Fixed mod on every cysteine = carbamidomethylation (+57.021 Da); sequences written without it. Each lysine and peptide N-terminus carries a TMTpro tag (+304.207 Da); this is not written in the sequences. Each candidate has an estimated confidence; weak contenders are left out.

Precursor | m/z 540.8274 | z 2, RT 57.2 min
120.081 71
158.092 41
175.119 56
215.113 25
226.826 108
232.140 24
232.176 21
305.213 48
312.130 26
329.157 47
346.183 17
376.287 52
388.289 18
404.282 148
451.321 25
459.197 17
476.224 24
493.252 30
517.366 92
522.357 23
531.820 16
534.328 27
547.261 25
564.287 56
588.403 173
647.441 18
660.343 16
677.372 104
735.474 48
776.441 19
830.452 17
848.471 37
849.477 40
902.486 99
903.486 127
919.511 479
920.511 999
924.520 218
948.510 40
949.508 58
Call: VIAFNGR (0.99)
Modifications: only the fixed ones
Chemical formula: C43[13C]7H82N12[15N]2O12
Precursor error: -0.9 ppm
Explained intensity: 32%
Neutral mass: 1079.640 Da
Interpreted peaks: imm F (120.08); y1-NH3 (158.09); y1 (175.12); y2-NH3 (215.11); y2 (232.14); tag ion (305.21); y3-NH3 (329.16); y3 (346.18); a1 (376.29); b1 (404.28); y4-NH3 (476.22); y4 (493.25); b2 (517.37); precursor-H2O^2 (531.82); y5-NH3 (547.26); y5 (564.29); b3 (588.40); y6-NH3 (660.34); y6 (677.37); b4 (735.47)

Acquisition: Enzyme: trypsin. Data were collected on Orbitrap Fusion Lumos.